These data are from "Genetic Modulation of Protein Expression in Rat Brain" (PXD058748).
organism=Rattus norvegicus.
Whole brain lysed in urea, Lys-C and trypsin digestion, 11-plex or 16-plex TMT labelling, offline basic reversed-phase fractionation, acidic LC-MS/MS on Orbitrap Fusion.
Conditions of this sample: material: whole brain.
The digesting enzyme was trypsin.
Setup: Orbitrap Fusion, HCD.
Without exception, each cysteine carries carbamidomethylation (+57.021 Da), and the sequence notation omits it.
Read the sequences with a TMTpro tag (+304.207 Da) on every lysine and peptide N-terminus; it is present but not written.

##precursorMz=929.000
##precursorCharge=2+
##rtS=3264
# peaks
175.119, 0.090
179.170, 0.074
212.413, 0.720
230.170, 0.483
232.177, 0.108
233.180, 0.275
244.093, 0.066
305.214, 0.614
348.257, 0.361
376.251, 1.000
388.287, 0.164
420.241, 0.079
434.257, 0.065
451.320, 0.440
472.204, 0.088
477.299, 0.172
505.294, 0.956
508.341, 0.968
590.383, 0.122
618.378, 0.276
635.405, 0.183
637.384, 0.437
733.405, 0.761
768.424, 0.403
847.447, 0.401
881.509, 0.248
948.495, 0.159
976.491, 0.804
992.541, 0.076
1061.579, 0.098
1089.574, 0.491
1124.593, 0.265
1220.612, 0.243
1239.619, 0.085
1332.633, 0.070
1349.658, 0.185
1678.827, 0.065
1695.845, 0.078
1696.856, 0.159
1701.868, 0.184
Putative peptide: AELDNELMEGK, 0.99
Theoretical neutral mass: 1855.9847 Da
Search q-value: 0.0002
Precursor neutral mass: 1855.985 Da
Order not shown by the fragments: none
Matched peaks: 244.09 (internal-NE), 305.21 (whole tag), 348.26 (a1), 376.25 (b1), 451.32 (y1), 472.20 (internal-ELDN), 477.30 (a2), 505.29 (b2), 508.34 (y2), 590.38 (a3), 618.38 (b3), 637.38 (y3), 733.41 (b4), 768.42 (y4), 847.45 (b5), 881.51 (y5), 948.50 (a6), 976.49 (b6), 992.54 (y6-H2O), 1061.58 (a7), 1089.57 (b7), 1124.59 (y7), 1220.61 (b8), 1239.62 (y8), 1332.63 (b9-NH3), 1349.66 (b9)